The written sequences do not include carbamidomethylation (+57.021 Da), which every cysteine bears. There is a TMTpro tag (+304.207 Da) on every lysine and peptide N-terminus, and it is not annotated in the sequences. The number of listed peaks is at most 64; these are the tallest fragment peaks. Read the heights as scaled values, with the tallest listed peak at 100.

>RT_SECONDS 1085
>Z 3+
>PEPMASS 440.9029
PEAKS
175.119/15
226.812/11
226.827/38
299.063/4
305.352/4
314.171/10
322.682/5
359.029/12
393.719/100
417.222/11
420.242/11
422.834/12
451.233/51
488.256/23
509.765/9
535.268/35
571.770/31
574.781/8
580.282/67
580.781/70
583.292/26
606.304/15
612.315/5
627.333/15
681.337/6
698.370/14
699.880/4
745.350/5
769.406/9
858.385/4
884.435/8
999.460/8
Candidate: DDAARANQR, 99%
Mods: only the fixed ones
Elemental formula: C46[13C]7H90N18[15N]2O19
Calculated monoisotopic mass: 1319.6867 Da
Precursor mass error: +0.2 ppm
Intensity explained: 51%
Backbone bonds with an ion: 8 of 8
Assigned peaks: y1+ at 175.119; y3+ at 417.222; y4+ at 488.256; y5++ at 322.682; y7++ at 393.719; y8++ at 451.233; b1+ at 420.242; b2+ at 535.268; b3+ at 606.304; b7++ at 509.765; y5-NH3+ at 627.333; y5-NH3++ at 314.171; y6-NH3+ at 698.370; y7-NH3+ at 769.406; y8-NH3+ at 884.435

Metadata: Digestion protease: trypsin. Instrument | Orbitrap Fusion Lumos.